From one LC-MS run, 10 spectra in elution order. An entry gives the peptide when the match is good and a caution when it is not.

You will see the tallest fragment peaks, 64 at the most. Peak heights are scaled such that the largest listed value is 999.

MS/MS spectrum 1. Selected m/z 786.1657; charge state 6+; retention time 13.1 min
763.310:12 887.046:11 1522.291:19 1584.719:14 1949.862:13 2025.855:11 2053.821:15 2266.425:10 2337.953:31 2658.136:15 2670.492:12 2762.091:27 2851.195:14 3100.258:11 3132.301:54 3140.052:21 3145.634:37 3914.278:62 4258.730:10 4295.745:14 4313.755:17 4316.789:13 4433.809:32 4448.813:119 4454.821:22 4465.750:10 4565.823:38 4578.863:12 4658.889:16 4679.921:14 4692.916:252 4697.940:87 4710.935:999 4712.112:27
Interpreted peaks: no ion series assigned
Leading candidate: not identified

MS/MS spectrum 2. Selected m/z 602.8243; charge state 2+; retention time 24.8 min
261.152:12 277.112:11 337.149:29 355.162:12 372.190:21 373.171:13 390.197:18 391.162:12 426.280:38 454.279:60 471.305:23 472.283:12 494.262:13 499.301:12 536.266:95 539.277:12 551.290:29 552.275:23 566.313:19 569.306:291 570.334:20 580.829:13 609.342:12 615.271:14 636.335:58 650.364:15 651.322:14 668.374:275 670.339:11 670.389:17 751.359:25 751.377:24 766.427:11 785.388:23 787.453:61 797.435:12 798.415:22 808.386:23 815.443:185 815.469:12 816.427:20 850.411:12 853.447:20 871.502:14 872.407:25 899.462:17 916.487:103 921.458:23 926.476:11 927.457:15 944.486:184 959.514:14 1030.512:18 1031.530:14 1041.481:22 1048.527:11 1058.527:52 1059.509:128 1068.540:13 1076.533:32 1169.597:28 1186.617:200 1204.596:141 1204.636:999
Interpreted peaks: no ion series assigned
Leading candidate: no peptide assigned

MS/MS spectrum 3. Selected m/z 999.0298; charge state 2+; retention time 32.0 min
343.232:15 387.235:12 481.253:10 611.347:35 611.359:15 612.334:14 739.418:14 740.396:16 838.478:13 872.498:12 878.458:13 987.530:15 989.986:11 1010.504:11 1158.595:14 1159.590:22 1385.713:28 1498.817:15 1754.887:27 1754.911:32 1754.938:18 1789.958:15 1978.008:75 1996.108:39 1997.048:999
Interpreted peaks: no ion series assigned
Leading candidate: unknown
Seems to contain ions of: LQQQIQVGNDWTNKPVK, charge 2, m/z 998.54; its peaks: y3 343.232, b5 611.347, b7 838.478, y7 872.498, y8 987.530, y10 1158.595, y12 1385.713, y15 1754.911

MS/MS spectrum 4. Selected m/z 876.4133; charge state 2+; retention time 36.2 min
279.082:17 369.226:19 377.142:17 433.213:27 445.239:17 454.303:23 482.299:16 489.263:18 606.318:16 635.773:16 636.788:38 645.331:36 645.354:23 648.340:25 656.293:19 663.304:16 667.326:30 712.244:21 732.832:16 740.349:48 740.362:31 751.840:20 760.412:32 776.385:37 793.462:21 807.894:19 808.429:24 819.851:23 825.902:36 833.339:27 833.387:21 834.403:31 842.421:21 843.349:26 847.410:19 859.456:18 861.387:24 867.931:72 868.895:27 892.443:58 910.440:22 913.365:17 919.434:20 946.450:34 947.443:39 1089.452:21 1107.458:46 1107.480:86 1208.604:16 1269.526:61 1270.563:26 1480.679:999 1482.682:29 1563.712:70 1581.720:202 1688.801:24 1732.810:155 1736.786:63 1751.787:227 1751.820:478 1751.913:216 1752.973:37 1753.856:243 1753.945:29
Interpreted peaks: no ion series assigned
Leading candidate: unidentified

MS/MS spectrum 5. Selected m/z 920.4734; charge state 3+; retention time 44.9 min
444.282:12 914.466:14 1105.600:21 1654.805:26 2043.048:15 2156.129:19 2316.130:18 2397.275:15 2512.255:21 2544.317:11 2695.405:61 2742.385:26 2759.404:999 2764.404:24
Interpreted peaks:
- y4, 444.282
- precursor-H2O³⁺, 914.466
- y10, 1105.600
- b15, 1654.805
- y18, 2043.048
- y19, 2156.129
- b21, 2316.130
- y22, 2397.275
- b23, 2512.255
- y23, 2544.317
- precursor, 2759.404
Leading candidate: TNM(+15.99)GAIIHYTAINTHPGFFNVPVTK (90%)
Intensity explained: 91%
Species: Chryseobacterium nematophagum
Residues the ladder does not order: T1-N2, G4-I6, H8-H15, P16-V21, P22-V23, T24-K25

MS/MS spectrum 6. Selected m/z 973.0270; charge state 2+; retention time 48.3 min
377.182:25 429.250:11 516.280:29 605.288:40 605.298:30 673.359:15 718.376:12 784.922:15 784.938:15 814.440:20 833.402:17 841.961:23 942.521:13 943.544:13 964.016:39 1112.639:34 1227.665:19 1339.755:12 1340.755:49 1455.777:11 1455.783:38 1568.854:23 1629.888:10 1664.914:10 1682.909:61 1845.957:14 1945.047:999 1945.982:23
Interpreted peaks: no ion series assigned
Leading candidate: no reliable match

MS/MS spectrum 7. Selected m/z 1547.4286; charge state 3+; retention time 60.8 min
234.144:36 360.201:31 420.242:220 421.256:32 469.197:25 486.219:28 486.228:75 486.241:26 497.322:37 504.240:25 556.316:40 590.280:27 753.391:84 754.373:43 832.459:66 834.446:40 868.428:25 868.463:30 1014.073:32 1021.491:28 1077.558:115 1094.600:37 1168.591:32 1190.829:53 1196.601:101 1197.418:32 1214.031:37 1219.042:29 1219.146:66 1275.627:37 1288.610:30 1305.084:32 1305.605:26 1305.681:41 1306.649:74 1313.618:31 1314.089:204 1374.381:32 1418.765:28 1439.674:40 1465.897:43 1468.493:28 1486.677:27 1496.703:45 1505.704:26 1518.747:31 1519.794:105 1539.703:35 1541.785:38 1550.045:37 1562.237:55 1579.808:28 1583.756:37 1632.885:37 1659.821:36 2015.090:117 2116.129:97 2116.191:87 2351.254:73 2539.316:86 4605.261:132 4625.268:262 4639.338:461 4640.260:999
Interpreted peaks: no ion series assigned
Leading candidate: no confident match

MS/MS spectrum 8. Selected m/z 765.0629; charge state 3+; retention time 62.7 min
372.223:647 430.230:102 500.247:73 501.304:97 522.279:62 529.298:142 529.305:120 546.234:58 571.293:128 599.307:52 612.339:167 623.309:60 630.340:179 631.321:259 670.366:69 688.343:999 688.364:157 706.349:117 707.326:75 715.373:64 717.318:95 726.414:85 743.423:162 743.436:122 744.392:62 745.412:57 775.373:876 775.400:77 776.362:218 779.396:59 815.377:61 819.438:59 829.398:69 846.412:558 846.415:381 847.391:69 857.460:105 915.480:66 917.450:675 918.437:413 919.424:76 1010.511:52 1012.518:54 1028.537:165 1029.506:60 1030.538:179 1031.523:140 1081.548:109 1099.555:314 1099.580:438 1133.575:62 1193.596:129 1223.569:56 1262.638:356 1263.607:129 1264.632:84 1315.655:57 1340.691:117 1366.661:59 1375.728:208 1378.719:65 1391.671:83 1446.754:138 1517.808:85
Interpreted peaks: no ion series assigned
Leading candidate: unidentified
Seems to contain ions of: ITSQVTLNGNAYIAASGC(+57.02)VPQK, charge 3, m/z 764.72; its peaks: y3 372.223, b4 430.230, b5 529.298, y5 631.321, y6 688.343, y7 775.373, y8 846.415, y9 917.450, b10 1028.537, y10 1030.538, b11 1099.580, y11 1193.596, b12 1262.638, y12 1264.632, b13 1375.728, b14 1446.754

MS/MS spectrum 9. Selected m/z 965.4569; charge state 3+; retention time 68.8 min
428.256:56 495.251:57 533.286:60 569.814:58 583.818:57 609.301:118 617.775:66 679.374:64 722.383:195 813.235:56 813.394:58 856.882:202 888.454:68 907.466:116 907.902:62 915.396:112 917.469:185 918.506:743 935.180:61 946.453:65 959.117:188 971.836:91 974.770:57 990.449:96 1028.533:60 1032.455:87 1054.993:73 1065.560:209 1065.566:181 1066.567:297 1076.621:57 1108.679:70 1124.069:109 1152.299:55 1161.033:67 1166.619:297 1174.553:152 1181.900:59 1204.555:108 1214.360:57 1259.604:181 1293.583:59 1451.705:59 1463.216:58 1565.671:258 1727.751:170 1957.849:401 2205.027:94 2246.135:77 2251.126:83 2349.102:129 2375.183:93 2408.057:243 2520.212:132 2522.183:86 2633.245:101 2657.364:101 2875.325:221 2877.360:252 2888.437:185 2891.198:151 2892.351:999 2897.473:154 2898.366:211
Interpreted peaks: no ion series assigned
Leading candidate: none found
Seems to contain ions of: KNNGVC(+57.02)IMDFAEANYTFPVINSNFK, charge 3, m/z 965.13; its peaks: y5 609.301, y6 722.383, y8 918.506, b9 1032.455, y9 1065.566, y10 1166.619, b15 1727.751

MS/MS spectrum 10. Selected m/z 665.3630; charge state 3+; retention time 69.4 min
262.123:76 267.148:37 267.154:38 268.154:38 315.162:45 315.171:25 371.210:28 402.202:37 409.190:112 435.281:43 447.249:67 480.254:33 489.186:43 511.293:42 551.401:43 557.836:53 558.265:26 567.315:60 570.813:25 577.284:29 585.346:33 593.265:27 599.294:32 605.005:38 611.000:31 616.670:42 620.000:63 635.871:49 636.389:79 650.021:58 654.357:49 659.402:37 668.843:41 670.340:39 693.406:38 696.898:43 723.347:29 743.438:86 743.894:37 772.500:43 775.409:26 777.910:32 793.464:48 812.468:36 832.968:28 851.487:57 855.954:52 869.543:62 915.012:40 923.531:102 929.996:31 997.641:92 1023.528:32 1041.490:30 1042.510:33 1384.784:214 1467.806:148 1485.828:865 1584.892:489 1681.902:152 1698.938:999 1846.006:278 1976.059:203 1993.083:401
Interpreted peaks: no ion series assigned
Leading candidate: unidentified
Seems to contain ions of: FFNVTNTGDKPLVLSNVK, charge 3, m/z 665.03; its peaks: b3 409.190, b6 723.347, y8 869.543, y9 997.641, y13 1384.784, y14 1485.828, y15 1584.892, y16 1698.938, y17 1846.006

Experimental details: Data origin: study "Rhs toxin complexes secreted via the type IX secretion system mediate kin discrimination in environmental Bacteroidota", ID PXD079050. Material from Chryseobacterium nematophagum was analysed. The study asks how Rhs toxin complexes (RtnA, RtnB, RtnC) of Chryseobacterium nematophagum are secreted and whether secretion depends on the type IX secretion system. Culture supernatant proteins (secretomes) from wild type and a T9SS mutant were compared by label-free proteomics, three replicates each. The peptides result from digestion with trypsin. Note that the instrument was timsTOF HT.